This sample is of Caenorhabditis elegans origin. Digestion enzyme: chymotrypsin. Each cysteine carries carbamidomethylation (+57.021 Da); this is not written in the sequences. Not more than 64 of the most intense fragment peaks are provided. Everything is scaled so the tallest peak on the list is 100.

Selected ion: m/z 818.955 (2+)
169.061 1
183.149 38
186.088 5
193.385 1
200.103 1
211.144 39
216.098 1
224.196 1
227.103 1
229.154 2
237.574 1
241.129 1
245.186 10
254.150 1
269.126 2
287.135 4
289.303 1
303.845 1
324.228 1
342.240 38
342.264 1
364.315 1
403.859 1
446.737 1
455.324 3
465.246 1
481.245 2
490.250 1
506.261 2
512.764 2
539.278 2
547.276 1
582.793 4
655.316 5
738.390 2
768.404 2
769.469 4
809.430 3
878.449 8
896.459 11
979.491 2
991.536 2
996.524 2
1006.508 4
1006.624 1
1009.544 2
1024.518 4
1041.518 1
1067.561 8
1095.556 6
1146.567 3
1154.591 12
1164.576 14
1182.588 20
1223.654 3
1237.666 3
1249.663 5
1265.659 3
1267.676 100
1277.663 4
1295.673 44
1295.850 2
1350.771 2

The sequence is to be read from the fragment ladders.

The precursor's neutral mass is 1635.895 Da, given m/z 818.955 and charge 2+.

From the C-terminus, the y series, with water plus one proton (19.018) as its origin:
y2 245.186: +226.168 = perhaps L/I + L/I
y3 342.240: +97.054 = P
y4 455.324: +113.084 = L/I
y ion 1350.771: +895.447 = residues not identified by this step
The whole peptide (MH+) lies 286.13 above the last y ion, matching residues not identified by this step

Stepping through the b ions from the N-terminus, beginning from a proton (1.007):
b2 186.088: +185.081 = possibly A + N, or G + Q
b3 287.135: +101.047 = T
b ion 655.316: +368.181 = residues not identified by this step
b ion 768.404: +113.088 = L/I
b ion 896.459: +128.055 = Q
b ion 1024.518: +128.059 = Q
b ion 1095.556: +71.038 = A
b ion 1182.588: +87.032 = S
b ion 1295.673: +113.085 = L/I
From the last b ion to the whole peptide (MH+, less water): 323.22 = residues not identified by this step

So far the sequence reads <gap 185.081>T<gap 368.181>LQQASLP<gap 226.168>, with masses in place of the unread parts. L = Leu or Ile.

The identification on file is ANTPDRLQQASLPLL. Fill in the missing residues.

- AN: calculated 185.080, observed 185.081
- PDR: calculated 368.181, observed 368.181
- LL: calculated 226.168, observed 226.168
Its calculated mass is 1635.894 Da, and the precursor gives 1635.895.

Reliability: confident, 99%
Peak assignments:
169.061 b2-NH3
183.149 internal-LP-CO
186.088 b2
200.103 internal-QA
211.144 internal-LP
216.098 internal-NT
245.186 y2
269.126 b3-H2O
287.135 b3
324.228 y3-H2O
342.240 y3
455.324 y4
512.764 b9++
539.278 b10-H2O++
582.793 b11-H2O++
655.316 b6
738.390 internal-PDRLQQ
768.404 b7
878.449 b8-H2O
896.459 b8
996.524 a9
1006.508 b9-H2O
1024.518 b9
1067.561 a10
1095.556 b10
1154.591 a11
1164.576 b11-H2O
1182.588 b11
1267.676 a12
1277.663 b12-H2O
1295.673 b12
1350.771 y12